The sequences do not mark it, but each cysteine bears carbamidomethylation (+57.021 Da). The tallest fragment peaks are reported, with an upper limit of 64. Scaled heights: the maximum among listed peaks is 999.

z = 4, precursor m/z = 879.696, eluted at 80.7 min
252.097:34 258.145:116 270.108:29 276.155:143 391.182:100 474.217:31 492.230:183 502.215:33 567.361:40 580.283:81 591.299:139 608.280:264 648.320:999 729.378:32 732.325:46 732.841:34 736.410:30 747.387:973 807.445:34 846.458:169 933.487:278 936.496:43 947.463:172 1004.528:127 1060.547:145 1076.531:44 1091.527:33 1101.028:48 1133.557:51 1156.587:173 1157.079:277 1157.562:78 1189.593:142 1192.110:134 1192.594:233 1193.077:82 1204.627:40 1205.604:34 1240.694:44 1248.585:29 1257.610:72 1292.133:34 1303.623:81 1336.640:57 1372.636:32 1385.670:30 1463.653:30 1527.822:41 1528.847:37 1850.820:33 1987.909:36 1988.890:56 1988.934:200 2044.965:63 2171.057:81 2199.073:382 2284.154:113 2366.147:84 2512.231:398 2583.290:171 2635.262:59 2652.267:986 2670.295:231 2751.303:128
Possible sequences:
- GGENIHPLEIENCLFQHPLIAEASVVGVTDEK	0.99
Explained intensity: 82%
Bond coverage: 19 of 31
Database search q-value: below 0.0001
Protein: Uncharacterized protein (SMACR_01296, A0A8S8ZXU3)
Residues: 558-589
Observed mass: 3514.755 Da
Residues the ladder does not order: G1-H6, P7-E9, L14-H17, P18-L19, E31-K32
Ion assignments: {"y2-H2O": 258.145, "y2": 276.155, "y3": 391.182, "y4-H2O": 474.217, "y4": 492.230, "a6": 580.283, "y5": 591.299, "b6": 608.280, "y6": 648.320, "y7-H2O": 729.378, "b13²⁺": 732.325, "y7": 747.387, "y8": 846.458, "y9": 933.487, "b9": 947.463, "y10": 1004.528, "b10": 1060.547, "b19-NH3²⁺": 1091.527, "y11": 1133.557, "b20²⁺": 1156.587, "b20²⁺ 13C": 1157.079, "b11": 1189.593, "b21²⁺": 1192.110, "y12": 1204.627, "b23²⁺": 1292.133, "b12": 1303.623, "b13": 1463.653, "y15": 1527.822, "b17": 1988.934, "b19": 2199.073, "b21-NH3": 2366.147, "b22": 2512.231, "b23": 2583.290, "b24-H2O": 2652.267, "b24": 2670.295}

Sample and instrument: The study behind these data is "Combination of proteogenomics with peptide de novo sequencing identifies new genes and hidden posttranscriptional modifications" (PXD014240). The sample was sourced from Sordaria macrospora. Recorded for this sample: strain: R19027 (wild type); genotype: wild type; genome: PRJNA391581; material: mycelium; time: 7 days; medium: BMM liquid medium; method: trypsin digestion, pH 8. The digest was prepared with trypsin.